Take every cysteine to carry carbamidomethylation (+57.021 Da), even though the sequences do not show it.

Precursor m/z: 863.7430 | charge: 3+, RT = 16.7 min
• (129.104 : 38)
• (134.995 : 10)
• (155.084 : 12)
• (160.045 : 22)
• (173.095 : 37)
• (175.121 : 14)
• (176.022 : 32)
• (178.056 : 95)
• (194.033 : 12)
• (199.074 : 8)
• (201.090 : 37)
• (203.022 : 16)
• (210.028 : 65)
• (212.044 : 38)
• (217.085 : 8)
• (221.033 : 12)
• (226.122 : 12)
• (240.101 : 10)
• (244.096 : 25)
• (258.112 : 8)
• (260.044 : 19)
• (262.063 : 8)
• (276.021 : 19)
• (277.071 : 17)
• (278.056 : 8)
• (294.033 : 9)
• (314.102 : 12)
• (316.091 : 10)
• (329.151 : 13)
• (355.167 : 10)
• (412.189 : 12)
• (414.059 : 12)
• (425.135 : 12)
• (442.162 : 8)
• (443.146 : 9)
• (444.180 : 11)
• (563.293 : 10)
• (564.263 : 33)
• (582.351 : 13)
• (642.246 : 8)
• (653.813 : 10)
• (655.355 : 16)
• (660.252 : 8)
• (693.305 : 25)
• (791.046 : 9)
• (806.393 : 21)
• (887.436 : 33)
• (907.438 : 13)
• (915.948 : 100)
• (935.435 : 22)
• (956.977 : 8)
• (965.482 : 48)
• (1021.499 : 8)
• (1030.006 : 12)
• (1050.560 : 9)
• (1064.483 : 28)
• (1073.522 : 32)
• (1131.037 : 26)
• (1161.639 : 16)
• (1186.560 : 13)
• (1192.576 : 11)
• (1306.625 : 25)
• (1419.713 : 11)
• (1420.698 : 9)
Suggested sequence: AEQDSEVGPQEINKEELEGNSMR
Confidence: 90%
Modified residues: none; Chemical formula: C104H169N31O44S; Theoretical neutral mass: 2588.1660 Da; Error: +15.9 ppm; Intensity explained: 56%; From protein: Germ cell-less protein-like 1 (Gmcl1, Q920G9); Species: Mus musculus; Neutral mass: 2588.207 Da; Order not shown by the fragments: A1-E2, P9-E11, G19-M22
Interpreted peaks: 915.948 [y16++]; 965.482 [y17++]; 201.090 [b2+]; 173.095 [a2+]; 887.436 [y15++]; 564.263 [y5+]; 1073.522 [y19++]; 1064.483 [y9+]; 1131.037 [y20++]; 244.096 [int QD]; 1306.625 [y11+]; 693.305 [y6+]; 935.435 [y8+]; 806.393 [y7+]; 175.121 [y1+]; 907.438 [y16-NH3++]; 1186.560 [y21-NH3++]; 329.151 [b3+]; 412.189 [int GPQE]; 155.084 [int GP]; 226.122 [int PQ]; 1030.006 [y18++]; 1419.713 [y12+]; 1192.576 [y10+]; 444.180 [b4+]; 355.167 [int PQE]; 653.813 [y11++]; 240.101 [int EQ-H2O]; 1021.499 [y18-NH3++]; 258.112 [int EQ]; 199.074 [int SE-H2O]; 217.085 [int SE]; 956.977 [y17-NH3++]; 642.246 [b6-H2O+]; 660.252 [b6+]

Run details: Derived from Mus musculus. The sample: material: testis lysate; treatment: immunoprecipitation with anti-SMG7. Digestion enzyme: trypsin. The instrument in this experiment was LTQ Orbitrap Elite; ions were fragmented by HCD.